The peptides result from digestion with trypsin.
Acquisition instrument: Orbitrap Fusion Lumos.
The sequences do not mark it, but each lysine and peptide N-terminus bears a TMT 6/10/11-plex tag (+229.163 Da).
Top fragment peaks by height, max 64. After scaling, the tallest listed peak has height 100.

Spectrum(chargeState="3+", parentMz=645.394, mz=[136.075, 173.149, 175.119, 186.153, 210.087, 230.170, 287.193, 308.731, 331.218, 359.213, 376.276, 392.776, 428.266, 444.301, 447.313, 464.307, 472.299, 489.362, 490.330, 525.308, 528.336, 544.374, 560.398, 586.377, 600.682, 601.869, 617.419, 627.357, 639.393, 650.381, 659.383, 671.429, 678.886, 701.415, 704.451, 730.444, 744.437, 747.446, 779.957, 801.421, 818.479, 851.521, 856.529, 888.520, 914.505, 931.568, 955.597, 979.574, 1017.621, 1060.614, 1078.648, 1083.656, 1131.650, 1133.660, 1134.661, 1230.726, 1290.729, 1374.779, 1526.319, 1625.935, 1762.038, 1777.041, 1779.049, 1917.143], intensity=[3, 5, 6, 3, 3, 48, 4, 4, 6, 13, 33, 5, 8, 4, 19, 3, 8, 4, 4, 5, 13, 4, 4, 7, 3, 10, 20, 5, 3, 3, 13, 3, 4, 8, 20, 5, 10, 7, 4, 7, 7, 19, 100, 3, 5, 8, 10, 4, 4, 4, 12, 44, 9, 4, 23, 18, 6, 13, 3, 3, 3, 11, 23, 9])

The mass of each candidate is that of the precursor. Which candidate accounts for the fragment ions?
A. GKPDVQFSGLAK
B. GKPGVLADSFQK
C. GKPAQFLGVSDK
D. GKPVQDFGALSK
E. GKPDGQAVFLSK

Answer: A

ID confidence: 99%
Fragment ions: y1 (376.276); y2 (447.313); y3 (560.398); y4 (617.419); y5 (704.451); y6 (851.521); y7 (979.574); y8 (1078.648); y10 (1290.729); b1 (287.193); b4 (856.529); b5 (955.597); b6 (1083.656); b7 (1230.726); b8++ (659.383); b9 (1374.779); b10++ (744.437); b11++ (779.957); b8-H2O++ (650.381); b9-H2O++ (678.886); precursor-H2O+++ (639.393); cleaved tag (230.170)